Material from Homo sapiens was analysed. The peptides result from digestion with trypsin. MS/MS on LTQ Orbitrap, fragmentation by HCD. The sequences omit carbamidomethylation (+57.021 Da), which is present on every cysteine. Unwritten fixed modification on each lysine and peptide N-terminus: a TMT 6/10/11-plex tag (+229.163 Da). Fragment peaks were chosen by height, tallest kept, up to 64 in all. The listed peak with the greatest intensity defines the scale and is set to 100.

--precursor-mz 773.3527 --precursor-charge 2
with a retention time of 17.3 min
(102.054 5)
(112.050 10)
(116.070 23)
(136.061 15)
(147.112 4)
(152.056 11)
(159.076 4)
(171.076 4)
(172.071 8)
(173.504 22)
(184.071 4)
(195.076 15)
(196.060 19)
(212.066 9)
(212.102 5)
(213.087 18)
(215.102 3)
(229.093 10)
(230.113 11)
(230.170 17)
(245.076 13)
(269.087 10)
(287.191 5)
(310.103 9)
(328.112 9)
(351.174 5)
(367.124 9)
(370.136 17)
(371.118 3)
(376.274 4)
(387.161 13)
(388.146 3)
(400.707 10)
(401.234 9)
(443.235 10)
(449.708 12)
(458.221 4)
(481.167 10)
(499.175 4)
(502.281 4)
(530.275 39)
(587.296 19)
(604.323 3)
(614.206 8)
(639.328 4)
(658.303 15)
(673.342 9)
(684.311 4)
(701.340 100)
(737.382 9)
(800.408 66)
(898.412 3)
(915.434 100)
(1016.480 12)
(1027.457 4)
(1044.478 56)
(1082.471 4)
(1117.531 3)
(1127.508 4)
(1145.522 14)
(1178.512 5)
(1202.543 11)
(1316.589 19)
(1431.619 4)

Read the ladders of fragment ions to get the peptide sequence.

At charge 2+, a precursor m/z of 773.3527 gives a neutral mass of 1544.691 Da.

b ladder as read from the N-terminus, with a proton (1.007) as the base:
b1 287.191: +286.184 = G with the terminal +229.16
b? 401.234: +114.043 = perhaps N, or G + G
b? 530.275: +129.041 = E
b? 587.296: +57.021 = G
b? 701.340: +114.044 = N
b? 800.408: +99.068 = V
b? 915.434: +115.026 = D
b? 1044.478: +129.044 = E
b? 1145.522: +101.044 = T
b? 1202.543: +57.021 = G
b? 1316.589: +114.046 = N
Last b ion to MH+ minus water: 211.10 = a gap, perhaps N + P

These steps get as far as G[114.043 Da]EGNVDETGN[211.10 Da], leaving the gaps open.

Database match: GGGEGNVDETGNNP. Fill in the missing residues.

GG weighs 114.043, for the gap of 114.043.
NP weighs 211.096, for the gap of 211.10.
Total: 1544.691 Da calculated, 1544.691 Da from the precursor.

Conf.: 99%
Peak assignments:
ion	m/z
y_1 +P	116.070
y_2 +N	230.113
b_1 +G	287.191
b_3 +GG	401.234
b_4 +E	530.275
b_5 +G	587.296
b_6 +N	701.340
b_7 +V	800.408
b_8 +D	915.434
b_9 +E	1044.478
b_10 +T	1145.522
b_11 +G	1202.543
b_12 +N	1316.589
y_2-H2O	212.102
y_2-NH3	213.087
b_6-NH3	684.311
b_8-NH3	898.412
b_9-NH3	1027.457
b_10-H2O	1127.508
a_4	502.281
a_6	673.342
a_9	1016.480
a_10	1117.531
internal TG	159.076
internal GN	172.071
internal VD	215.102
internal NN	229.093
internal DE	245.076
internal TGNN	387.161
immonium E	102.054
intact tag	230.170